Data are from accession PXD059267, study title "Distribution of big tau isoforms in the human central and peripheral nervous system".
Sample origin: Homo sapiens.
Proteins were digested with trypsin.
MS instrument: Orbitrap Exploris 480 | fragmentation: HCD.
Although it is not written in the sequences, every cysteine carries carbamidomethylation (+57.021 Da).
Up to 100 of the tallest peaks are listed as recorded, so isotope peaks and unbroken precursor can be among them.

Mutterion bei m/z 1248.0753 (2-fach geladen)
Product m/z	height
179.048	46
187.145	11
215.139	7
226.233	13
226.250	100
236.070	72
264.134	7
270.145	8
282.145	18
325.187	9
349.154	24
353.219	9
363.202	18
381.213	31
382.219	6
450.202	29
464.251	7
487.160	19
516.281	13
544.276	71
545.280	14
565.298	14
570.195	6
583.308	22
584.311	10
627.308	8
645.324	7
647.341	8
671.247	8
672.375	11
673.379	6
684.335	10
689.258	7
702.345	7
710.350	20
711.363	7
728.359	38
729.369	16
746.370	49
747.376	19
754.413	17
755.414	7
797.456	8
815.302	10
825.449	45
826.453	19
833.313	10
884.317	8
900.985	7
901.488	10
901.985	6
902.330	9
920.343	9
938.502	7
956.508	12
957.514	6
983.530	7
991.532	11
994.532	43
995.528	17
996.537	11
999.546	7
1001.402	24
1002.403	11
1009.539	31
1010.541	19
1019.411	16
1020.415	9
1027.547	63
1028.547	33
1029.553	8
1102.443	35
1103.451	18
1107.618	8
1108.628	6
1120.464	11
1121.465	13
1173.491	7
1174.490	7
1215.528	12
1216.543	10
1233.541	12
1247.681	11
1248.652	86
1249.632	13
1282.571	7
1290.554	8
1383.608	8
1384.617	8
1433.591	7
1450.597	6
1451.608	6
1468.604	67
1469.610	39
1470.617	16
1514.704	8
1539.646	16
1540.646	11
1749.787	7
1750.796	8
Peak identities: 179.048 (y(1) +C), 236.070 (y(2) +G), 349.154 (y(3) +L), 450.202 (y(4) +T), 1468.604 (y(15)), 1539.646 (y(16) +A), 1749.787 (y(18) +PL), 583.308 (b(6)), 746.370 (b(7) +Y), 956.508 (b(9) +PL), 1027.547 (b(10) +A), 1450.597 (y(15)-H2O), 282.145 (b(3)-H2O), 565.298 (b(6)-H2O), 728.359 (b(7)-H2O), 938.502 (b(9)-H2O), 1009.539 (b(10)-H2O), 999.546 (a(10)), 381.213 (PPSV internal), 487.160 (PGCGD internal), 544.276 (PPSVY internal), 382.219 (PPSV internal+i), 545.280 (PPSVY internal+i), 584.311 (b(6)+i), 729.369 (b(7)-H2O+i), 747.376 (b(7)+i), 957.514 (b(9)+i), 1010.541 (b(10)-H2O+i), 1028.547 (b(10)+i), 1029.553 (b(10)+2i), 1451.608 (y(15)-H2O+i), 1469.610 (y(15)+i), 1470.617 (y(15)+2i), 1540.646 (y(16)+i), 1750.796 (y(18)+i)
Peptide candidates:
* TTPPSVYPLAPGCGDTTGSSVTLGC 90%
PTMs: only the fixed ones
Formula: C105H167N27O39S2
Backbone bonds with an ion: 8 of 24
Termini: one end was not made by the enzyme
Stretches of unproven order: T1-V6, P8-L9, P11-V21